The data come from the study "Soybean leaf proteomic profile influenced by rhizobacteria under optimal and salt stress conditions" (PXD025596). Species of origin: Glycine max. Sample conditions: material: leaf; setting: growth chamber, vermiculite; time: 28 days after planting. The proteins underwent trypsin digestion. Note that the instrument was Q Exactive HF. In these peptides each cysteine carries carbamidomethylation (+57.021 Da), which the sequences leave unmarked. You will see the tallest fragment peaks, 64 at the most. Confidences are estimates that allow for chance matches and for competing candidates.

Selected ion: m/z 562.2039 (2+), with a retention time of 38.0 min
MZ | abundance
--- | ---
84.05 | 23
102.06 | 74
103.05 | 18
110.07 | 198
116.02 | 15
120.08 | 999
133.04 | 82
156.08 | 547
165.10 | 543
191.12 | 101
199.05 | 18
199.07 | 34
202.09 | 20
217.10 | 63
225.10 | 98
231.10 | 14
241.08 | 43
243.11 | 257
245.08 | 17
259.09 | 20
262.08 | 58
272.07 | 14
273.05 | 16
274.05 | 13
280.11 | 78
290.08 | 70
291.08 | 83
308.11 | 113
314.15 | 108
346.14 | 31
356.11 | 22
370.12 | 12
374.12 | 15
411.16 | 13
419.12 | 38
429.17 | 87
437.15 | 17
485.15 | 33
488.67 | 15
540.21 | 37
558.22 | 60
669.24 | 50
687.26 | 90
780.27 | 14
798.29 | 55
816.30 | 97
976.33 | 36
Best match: FCEEEDASH - 99%
Modified residues: only the fixed ones; Formula: C45H62N12O20S; Calculated monoisotopic mass: 1122.3924 Da; Mass error: +0.8 ppm; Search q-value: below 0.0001; Measured neutral mass: 1122.393 Da
Assigned peaks: {"y1+": 156.08, "y2+": 243.11, "y3+": 314.15, "y4+": 429.17, "y5+": 558.22, "y6+": 687.26, "y7+": 816.30, "y8+": 976.33, "y8++": 488.67, "b2+": 308.11, "b3+": 437.15, "y2-H2O+": 225.10, "y4-H2O+": 411.16, "y5-H2O+": 540.21, "y6-H2O+": 669.24, "y7-H2O+": 798.29, "a2+": 280.11, "EE-CO internal": 231.10, "EE-H2O internal": 241.08, "ED internal": 245.08, "EE internal": 259.09, "CE-CO internal": 262.08, "CE-H2O internal": 272.07, "CE internal": 290.08, "EED-H2O internal": 356.11, "EED internal": 374.12, "CEE internal": 419.12, "imm(E-H2O)": 84.05, "imm(E)": 102.06, "imm(H)": 110.07, "imm(F)": 120.08, "imm(C(cam))": 133.04}